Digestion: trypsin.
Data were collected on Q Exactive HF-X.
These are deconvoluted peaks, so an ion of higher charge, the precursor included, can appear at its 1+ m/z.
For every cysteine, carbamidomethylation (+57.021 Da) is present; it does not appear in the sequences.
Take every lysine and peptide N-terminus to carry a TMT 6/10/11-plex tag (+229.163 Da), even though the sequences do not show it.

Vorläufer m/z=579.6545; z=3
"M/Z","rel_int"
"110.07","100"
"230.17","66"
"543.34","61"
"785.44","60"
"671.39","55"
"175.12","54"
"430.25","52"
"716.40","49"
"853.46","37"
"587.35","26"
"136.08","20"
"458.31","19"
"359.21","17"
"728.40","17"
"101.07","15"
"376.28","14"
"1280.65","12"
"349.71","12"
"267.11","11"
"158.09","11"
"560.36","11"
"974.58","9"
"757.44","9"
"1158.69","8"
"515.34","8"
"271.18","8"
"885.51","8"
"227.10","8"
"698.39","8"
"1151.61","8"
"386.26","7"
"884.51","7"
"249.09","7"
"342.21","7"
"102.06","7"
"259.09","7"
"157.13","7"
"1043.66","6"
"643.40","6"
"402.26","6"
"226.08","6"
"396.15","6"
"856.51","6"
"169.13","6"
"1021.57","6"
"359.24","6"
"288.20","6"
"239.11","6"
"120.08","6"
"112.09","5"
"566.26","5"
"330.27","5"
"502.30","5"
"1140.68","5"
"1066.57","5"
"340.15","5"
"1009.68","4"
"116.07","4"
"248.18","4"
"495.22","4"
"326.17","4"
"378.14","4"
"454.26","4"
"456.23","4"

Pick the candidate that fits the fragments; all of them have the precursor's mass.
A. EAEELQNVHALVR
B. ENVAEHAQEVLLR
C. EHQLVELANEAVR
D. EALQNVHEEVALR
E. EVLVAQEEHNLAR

D, that is, EALQNVHEEVALR.

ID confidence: confident
Explained peaks: 101.07: immonium Q, 102.06: immonium E, 110.07: immonium H, 112.09: immonium R-NH3, 158.09: y1-NH3, 175.12: y1, 230.17: cleaved tag, 239.11: internal HE-CO, 259.09: internal EE, 267.11: internal HE, 271.18: y2-NH3, 288.20: y2, 342.21: y3-NH3, 359.21: b1, 359.24: y3, 378.14: internal HEE-H2O, 396.15: internal HEE, 402.26: a2, 430.25: b2, 458.31: y4, 495.22: internal VHEE, 515.34: a3, 543.34: b3, 587.35: y5, 643.40: a4, 671.39: b4, 698.39: y6-H2O, 716.40: y6, 757.44: a5, 785.44: b5, 853.46: y7, 856.51: a6, 884.51: b6, 885.51: b6 13C, 1021.57: b7, 1066.57: y9